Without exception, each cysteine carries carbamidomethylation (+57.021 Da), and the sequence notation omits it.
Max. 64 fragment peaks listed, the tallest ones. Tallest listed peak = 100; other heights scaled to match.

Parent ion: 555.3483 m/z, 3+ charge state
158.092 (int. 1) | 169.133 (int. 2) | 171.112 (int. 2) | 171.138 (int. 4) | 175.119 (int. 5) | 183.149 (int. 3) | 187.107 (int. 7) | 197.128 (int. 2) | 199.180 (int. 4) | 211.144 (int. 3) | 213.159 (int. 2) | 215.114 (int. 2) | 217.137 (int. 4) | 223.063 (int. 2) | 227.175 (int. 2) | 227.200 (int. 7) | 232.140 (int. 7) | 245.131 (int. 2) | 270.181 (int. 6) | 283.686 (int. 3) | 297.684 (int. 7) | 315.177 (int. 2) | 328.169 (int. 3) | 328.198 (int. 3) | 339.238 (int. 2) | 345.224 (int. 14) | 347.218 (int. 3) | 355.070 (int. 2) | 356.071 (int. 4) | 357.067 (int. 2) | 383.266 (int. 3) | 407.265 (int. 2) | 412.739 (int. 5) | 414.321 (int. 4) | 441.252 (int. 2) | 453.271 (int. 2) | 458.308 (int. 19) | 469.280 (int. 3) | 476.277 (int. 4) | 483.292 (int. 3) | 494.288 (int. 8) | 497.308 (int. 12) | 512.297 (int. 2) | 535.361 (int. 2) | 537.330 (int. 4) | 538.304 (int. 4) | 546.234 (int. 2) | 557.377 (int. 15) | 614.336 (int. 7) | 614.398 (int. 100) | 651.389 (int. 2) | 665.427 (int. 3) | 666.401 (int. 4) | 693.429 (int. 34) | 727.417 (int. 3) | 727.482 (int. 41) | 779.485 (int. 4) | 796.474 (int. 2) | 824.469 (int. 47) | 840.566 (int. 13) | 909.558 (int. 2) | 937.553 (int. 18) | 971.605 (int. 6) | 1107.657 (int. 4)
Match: SAKPIPVMILGVLIGR
ID confidence: 0.99
PTMs: none; Molecular formula: C77H138N20O18S; Calculated mass: 1663.0219 Da; Matched intensity: 83%; Bonds covered: 11 of 15; From protein: Solute carrier family 35 member B1 homolog (meigo, Q9VDD7)
Peak assignments: 175.119 = y1; 232.140 = y2; 345.224 = y3; 458.308 = y4; 557.377 = y5; 614.398 = y6; 727.482 = y7; 840.566 = y8; 971.605 = y9; 497.308 = b5; 297.684 = b6++; 693.429 = b7; 347.218 = b7++; 824.469 = b8; 412.739 = b8++; 937.553 = b9; 469.280 = b9++; 1107.657 = b11; 158.092 = y1-NH3; 215.114 = y2-NH3; 328.198 = y3-NH3; 796.474 = a8; 909.558 = a9; 169.133 = int. PV-CO; 171.112 = int. LG; 183.149 = int. PI-CO; 197.128 = int. PV; 199.180 = int. IL-CO; 211.144 = int. PI; 213.159 = int. VL; 217.137 = int. MI-CO; 227.175 = int. IL; 245.131 = int. MI; 270.181 = int. LGV; 328.169 = int. PVM; 339.238 = int. KPI; 383.266 = int. ILGV; 407.265 = int. PIPV; 441.252 = int. IPVM; 538.304 = int. PIPVM; 651.389 = int. PIPVMI

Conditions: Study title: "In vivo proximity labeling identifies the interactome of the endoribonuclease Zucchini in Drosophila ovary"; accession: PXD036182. Source organism: Drosophila melanogaster. The sample: material: ovary; genotype: transgenic Zucchini-TurboID; treatment: bait: Zucchini-TurboID; extract: streptavidin-enriched biotinylated peptides. Protein cleavage by trypsin. Instrument used: Orbitrap Eclipse. Fragmentation used: HCD.